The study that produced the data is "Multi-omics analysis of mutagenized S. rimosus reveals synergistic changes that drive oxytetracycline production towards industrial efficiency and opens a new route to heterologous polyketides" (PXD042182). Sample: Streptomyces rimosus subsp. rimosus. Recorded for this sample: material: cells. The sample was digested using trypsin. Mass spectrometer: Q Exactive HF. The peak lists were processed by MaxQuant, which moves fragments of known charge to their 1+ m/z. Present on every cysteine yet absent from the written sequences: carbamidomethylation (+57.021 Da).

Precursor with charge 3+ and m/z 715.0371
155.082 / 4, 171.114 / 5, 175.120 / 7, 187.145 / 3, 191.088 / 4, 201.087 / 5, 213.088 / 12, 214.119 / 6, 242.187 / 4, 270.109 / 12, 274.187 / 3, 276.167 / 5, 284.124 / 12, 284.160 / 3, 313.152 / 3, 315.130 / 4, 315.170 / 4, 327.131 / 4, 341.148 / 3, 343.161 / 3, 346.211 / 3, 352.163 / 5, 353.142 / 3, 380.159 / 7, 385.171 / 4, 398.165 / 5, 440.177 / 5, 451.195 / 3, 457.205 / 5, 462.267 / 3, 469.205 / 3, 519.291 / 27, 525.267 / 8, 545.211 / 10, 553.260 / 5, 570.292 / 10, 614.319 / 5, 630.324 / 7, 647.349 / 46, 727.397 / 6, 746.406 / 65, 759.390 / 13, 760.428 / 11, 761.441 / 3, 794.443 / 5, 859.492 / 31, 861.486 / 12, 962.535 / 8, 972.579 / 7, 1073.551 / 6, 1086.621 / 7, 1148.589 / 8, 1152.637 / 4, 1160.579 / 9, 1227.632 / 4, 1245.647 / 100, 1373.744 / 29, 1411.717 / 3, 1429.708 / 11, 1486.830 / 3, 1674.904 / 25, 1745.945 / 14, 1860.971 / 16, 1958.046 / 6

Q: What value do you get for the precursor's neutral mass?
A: Neutral mass: 2142.089 Da; formula: (m/z − 1.00728) × 3.

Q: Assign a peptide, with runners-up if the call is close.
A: AGGPDASTIKPGETTIQGSVTR
Match probability: 0.99

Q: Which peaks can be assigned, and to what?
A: 1245.647 = y12, 647.349 = y6, 1373.744 = y13, 519.291 = y5, 1674.904 = y16, 1860.971 = y18, 1745.945 = y17, 284.124 = int PDA, 861.486 = y8, 270.109 = int GPD, 213.088 = int PD, 760.428 = y7, 962.535 = y9, 1148.589 = y11, 175.120 = y1, 380.159 = b5-H2O, 630.324 = y6-NH3, 1958.046 = y19, 1073.551 = y10-H2O, 398.165 = b5, 276.167 = y2, 794.443 = y15 2+, 614.319 = y12-H2O 2+, 327.131 = int GGPD, 242.187 = int IK, 315.170 = y6-H2O 2+, 155.082 = int GP, 1227.632 = y12-H2O, 385.171 = int PGET, 451.195 = b6-H2O, 469.205 = b6, 341.148 = int GPDA, 1486.830 = y14, 462.267 = y4

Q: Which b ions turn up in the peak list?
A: b5 and b6.